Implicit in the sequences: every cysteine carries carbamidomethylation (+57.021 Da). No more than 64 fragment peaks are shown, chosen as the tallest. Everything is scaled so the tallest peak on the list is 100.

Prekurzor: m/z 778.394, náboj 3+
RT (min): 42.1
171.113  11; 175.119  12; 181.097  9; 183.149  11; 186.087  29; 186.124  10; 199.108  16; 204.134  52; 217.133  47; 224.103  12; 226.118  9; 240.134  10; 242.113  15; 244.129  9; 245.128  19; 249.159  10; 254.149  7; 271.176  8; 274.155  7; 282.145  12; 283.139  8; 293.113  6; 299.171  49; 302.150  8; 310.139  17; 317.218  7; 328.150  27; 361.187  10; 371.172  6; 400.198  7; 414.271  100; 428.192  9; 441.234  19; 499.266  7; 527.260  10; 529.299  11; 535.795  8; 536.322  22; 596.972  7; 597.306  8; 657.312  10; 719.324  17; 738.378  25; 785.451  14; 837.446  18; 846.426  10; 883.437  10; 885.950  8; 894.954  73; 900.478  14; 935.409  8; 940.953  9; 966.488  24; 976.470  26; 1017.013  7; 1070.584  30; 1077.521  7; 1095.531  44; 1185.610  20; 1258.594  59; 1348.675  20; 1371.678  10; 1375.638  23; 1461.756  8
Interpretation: VGSGPFPTELYDGLDKQDPIGK
ID confidence: very strong
Formula: C105H161N25O35
Monoisotopic mass: 2332.1587 Da
Explained intensity: 47%
Cleavages seen: 14 of 21
Protein's organism: Aliivibrio salmonicida
Observed mass: 2332.160 Da
Annotated peaks: {"y4": 414.271, "y16++": 894.954, "y2": 204.134, "y10": 1070.584, "internal PTE": 328.150, "y12": 1348.675, "y11": 1185.610, "internal PTEL": 441.234, "internal PTE-H2O": 310.139, "internal PTELYD": 719.324, "internal SGP": 242.113, "y7": 785.451, "y8": 900.478, "internal SGP-H2O": 224.103, "y5": 529.299, "y2-H2O": 186.124, "y15++": 846.426, "b6-H2O": 527.260, "b3": 244.129, "b3-H2O": 226.118, "internal GPF": 302.150, "b4-H2O": 283.139, "y13": 1461.756, "y10++": 535.795, "y16-H2O++": 885.950, "y3": 317.218, "y18++": 1017.013}

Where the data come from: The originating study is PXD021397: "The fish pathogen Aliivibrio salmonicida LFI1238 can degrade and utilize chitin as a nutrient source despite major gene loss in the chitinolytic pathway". Source species: Aliivibrio salmonicida LFI1238. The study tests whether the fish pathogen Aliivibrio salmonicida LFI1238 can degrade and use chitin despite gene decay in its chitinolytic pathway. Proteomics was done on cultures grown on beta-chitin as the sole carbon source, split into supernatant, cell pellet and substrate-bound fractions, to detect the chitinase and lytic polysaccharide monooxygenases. The protease here was trypsin. Spectra were acquired by HCD fragmentation; the instrument was Q Exactive.